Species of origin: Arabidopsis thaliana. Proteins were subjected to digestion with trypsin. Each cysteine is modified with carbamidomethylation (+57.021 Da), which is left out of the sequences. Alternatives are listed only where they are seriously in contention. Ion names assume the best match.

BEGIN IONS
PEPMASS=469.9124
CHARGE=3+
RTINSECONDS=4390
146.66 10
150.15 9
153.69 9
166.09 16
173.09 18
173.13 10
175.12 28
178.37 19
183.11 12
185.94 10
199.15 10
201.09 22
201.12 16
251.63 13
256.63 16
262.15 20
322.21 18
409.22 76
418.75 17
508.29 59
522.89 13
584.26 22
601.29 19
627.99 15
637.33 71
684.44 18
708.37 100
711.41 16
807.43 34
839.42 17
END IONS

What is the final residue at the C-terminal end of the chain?
Residue: arginine (R).

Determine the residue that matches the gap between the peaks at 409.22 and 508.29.
The difference is 99.07, which corresponds to valine (V), residue mass 99.07.

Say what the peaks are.
173.09 -> int. TA, 173.13 -> a2, 175.12 -> y1, 183.11 -> b2-H2O, 201.09 -> int. AE, 201.12 -> b2, 262.15 -> y2, 409.22 -> y3, 508.29 -> y4, 584.26 -> b6-NH3, 601.29 -> b6, 637.33 -> y5, 708.37 -> y6, 807.43 -> y7

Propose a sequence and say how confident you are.
ISNNTAVAEVFSR - near certain, 99%